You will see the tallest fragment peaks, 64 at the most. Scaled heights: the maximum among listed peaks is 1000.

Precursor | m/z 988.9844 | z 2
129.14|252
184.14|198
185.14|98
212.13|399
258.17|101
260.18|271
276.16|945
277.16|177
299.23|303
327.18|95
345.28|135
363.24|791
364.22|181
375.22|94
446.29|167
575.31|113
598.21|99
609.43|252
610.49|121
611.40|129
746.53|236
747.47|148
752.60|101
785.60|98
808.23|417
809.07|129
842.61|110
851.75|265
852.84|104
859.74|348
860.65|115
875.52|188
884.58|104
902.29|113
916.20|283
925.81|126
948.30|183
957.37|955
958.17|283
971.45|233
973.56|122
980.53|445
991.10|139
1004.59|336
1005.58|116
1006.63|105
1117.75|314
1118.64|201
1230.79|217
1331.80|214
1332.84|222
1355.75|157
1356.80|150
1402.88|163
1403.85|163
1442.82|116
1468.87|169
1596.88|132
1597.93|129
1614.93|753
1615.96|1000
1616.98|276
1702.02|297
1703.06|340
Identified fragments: b2 276.16; b3 363.24; y14 1614.93; y14^2 808.23; b15^2 859.74; y15 isotope 1703.06; y8 1004.59; y9 1117.75; y15 1702.02; y2 260.18; y15^2 851.75; y1-H2O 129.14; y5 609.43; y6 746.53; y11 isotope 1332.84; y10 1230.79; y11 1331.80; y9 isotope 1118.64; y7 875.52; b3 isotope 364.22; y4 446.29; y12 isotope 1403.85; y12 1402.88; b7 747.47; b3-H2O 345.28; y14-H2O 1596.88; b9 973.56; y5 isotope 610.49; y8 isotope 1005.58; b5 575.31; b8-H2O or y15-H2O^2 842.61; b2-H2O 258.17; y3 375.22
ID: M[Oxidation]KSPDATLLEEHYADLK
Match confidence: 99%
Mods: oxidation on M1; Monoisotopic mass: 1975.9561 Da; Precursor mass error: -0.9 ppm; Intensity explained: 55%; Bonds covered: 13 of 16; From protein: Nucleoside diphosphate kinase (TGME49_295350, A0A125YXT9); Location: 42-58; Species: Toxoplasma gondii; Measured neutral mass: 1975.954 Da

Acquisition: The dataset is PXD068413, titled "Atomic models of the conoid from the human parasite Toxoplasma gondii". The sample was prepared from Toxoplasma gondii. Protease used: trypsin. The mass spectrometer used for acquisition was Orbitrap Eclipse. Low-resolution MS/MS; allow 0.5 m/z on fragment masses.